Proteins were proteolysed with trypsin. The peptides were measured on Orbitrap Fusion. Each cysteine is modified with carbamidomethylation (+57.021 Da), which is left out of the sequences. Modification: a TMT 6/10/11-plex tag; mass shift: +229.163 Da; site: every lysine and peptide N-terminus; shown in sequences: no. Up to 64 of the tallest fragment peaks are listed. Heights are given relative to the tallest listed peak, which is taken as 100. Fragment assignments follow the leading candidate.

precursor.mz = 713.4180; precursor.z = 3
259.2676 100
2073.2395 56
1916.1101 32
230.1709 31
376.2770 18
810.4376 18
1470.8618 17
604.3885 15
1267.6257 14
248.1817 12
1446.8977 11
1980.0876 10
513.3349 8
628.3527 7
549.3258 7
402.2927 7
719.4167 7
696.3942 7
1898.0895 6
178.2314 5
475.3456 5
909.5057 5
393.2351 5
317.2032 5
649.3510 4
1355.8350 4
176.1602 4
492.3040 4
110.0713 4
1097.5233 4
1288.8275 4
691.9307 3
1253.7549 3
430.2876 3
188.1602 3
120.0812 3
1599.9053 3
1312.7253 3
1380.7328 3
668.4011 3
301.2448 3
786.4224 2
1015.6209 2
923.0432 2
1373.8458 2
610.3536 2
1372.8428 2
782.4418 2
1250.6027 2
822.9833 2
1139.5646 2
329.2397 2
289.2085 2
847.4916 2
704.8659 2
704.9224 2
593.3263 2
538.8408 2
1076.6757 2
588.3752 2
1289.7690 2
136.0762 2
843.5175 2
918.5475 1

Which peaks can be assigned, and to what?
[(376.2770, "y(1) +K"), (475.3456, "y(2) +V"), (604.3885, "y(3) +E"), (719.4167, "y(4) +N(deam)"), (1076.6757, "y(5) +K"), (538.8408, "y(5)++"), (588.3752, "y(6)++ +V"), (1288.8275, "y(7) +I"), (1446.8977, "y(9) +GT"), (317.2032, "b(1) +S"), (430.2876, "b(2) +I"), (1372.8428, "y(8)-NH3"), (628.3527, "b(4)-CH4SO"), (786.4224, "b(6)-CH4SO"), (1355.8350, "b(9)-CH4SO"), (1470.8618, "b(10)-CH4SO"), (1599.9053, "b(11)-CH4SO"), (289.2085, "a(1)"), (402.2927, "a(2)"), (549.3258, "a(3)"), (230.1709, "intact tag"), (1373.8458, "y(8)-NH3 isotope")]

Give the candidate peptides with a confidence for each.
SIM(ox)DGTIVKN(deam)EVK 0.99